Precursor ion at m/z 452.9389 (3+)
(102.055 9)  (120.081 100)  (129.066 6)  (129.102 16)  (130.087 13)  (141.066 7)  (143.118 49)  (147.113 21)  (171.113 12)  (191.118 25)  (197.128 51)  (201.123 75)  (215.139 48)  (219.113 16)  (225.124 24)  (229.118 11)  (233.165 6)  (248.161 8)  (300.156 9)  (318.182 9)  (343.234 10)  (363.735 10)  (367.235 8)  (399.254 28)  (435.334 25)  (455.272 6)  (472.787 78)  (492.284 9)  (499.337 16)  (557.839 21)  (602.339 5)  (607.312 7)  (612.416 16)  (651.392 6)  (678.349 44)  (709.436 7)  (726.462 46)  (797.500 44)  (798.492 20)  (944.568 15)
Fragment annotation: 120.08 imm F; 472.79 y8(2+); 197.13 int. PV; 143.12 int. LG-CO; 215.14 a2; 726.46 y6; 797.50 y7; 399.25 y7(2+); 191.12 int. FA-CO; 225.12 b2-H2O; 557.84 y10(2+); 147.11 y1; 612.42 y5; 219.11 int. FA; 499.34 y4; 129.10 y1-H2O; 944.57 y8; 130.09 y1-NH3; 171.11 int. LG; 343.23 y3; 363.74 y6(2+); 102.06 a1; 318.18 int. GLF; 300.16 b3; 709.44 y6-NH3; 455.27 int. ANIR
Proposed peptides:
* ELGLFANIRPVK: 99%
Modified residues: none
Molecular formula: C63H105N17O16
Error: +1.7 ppm
Matched intensity: 75%
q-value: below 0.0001
Order taken from the database: E1-L2, P10-V11

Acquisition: The sample was taken from Maribacter sp. MAR_2009_72. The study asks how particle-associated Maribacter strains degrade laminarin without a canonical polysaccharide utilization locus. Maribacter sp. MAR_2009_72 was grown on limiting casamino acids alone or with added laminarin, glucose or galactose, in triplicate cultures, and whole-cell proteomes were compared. Sample conditions: strain: MAR_2009_72 (DSM 29384); material: cells; medium: HaHa_100V with 0.3 g/L casamino acids; treatment: galactose; dose: 2 g/L; time: harvest at OD600 0.25. enzyme=trypsin. MS2 spectra: HCD, acquired on Q Exactive HF.